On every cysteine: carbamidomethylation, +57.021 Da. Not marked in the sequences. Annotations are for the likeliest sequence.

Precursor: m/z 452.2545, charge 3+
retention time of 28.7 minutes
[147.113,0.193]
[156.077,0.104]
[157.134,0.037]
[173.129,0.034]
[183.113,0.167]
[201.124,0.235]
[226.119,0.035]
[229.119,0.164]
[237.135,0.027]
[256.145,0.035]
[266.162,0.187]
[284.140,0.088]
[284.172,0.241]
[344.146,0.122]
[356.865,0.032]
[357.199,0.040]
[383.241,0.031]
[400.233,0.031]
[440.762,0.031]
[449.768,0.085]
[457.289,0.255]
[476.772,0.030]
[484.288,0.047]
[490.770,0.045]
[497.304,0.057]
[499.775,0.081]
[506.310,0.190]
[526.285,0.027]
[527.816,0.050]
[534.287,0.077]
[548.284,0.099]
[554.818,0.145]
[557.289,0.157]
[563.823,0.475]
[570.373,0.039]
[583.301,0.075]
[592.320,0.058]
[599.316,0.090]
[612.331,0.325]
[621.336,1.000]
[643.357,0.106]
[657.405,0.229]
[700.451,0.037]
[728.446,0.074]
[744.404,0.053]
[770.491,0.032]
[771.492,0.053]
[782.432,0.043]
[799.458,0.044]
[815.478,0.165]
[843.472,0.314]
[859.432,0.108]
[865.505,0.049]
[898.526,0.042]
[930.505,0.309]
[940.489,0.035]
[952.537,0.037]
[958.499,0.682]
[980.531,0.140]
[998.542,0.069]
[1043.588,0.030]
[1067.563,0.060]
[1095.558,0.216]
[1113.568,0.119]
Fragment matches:
mz,ion
147.113,y1 +K
284.172,y2 +H
383.241,y3 +V
643.357,y5 +PY
799.458,y6 +R
400.233,y6++
898.526,y7 +V
449.768,y7++
506.310,y8++ +L
563.823,y9++ +D
621.336,y10++ +D
229.119,b2 +LD
344.146,b3 +D
266.162,y2-H2O
782.432,y6-NH3
554.818,y9-H2O++
612.331,y10-H2O++
201.124,a2
237.135,int VH
484.288,int DLVR
Top candidate: LDDLVRPYVHK
Confidence: 0.99
Not ruled out: -
PTMs: none
Chemical formula: C62H99N17O17
Calculated mass: 1353.7405 Da
Mass error: +0.9 ppm
Precursor neutral mass: 1353.742 Da
Another precursor seems to contribute: GNKPWISLPRGK [z=3] - y4 457.289, y5 570.373, b5 583.301, y6 657.405, y7 770.491

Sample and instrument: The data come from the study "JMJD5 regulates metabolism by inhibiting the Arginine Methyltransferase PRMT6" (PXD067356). The study covers Homo sapiens and Mus musculus. The sample: genotype: JMJD5 catalytically dead mutant. Digestion protease: trypsin. Instrument: Orbitrap Fusion Lumos, HCD.